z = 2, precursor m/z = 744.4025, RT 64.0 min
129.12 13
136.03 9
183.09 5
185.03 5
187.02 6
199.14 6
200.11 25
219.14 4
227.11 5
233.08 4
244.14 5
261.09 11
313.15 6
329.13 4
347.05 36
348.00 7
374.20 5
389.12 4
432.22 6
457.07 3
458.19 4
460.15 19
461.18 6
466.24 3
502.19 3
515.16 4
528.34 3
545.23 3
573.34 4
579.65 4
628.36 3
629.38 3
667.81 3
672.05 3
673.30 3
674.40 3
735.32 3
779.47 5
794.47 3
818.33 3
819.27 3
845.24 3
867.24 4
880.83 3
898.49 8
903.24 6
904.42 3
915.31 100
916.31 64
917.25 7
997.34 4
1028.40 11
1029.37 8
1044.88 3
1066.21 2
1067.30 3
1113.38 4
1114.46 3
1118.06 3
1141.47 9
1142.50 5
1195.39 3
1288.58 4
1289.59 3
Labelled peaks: 818.33 -> y8, 915.31 -> y9 +P, 458.19 -> y9++, 1028.40 -> y10 +I, 1141.47 -> y11 +L, 1288.58 -> y12 +F, 200.11 -> b2 +AQ, 347.05 -> b3 +F, 460.15 -> b4 +L, 573.34 -> b5 +I, 457.07 -> y4-NH3, 183.09 -> b2-NH3, 329.13 -> b3-H2O, 997.34 -> b10-NH3, 432.22 -> a4, 545.23 -> a5, 735.32 -> precursor-H2O++, 461.18 -> b4 isotope, 916.31 -> y9 isotope, 1029.37 -> y10 isotope, 1142.50 -> y11 isotope, 1289.59 -> y12 isotope
Hits: {"AQFLIPSGSLGQNR": 0.90}
Chemical formula: C65H106N20O20 | Precursor error: +0.8 ppm | Share of listed intensity explained: 63% | Precursor neutral mass: 1486.790 Da

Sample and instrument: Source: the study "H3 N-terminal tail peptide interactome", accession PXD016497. Sample from Xenopus laevis. Recorded for this sample: material: egg extract; extract: biotinylated H3.3 N-terminal tail peptide pull-down, streptavidin beads. Proteins were cut into peptides with trypsin. How were the spectra acquired? On Orbitrap Fusion, using HCD. Fragments were measured at unit resolution, so match them within 0.5 m/z.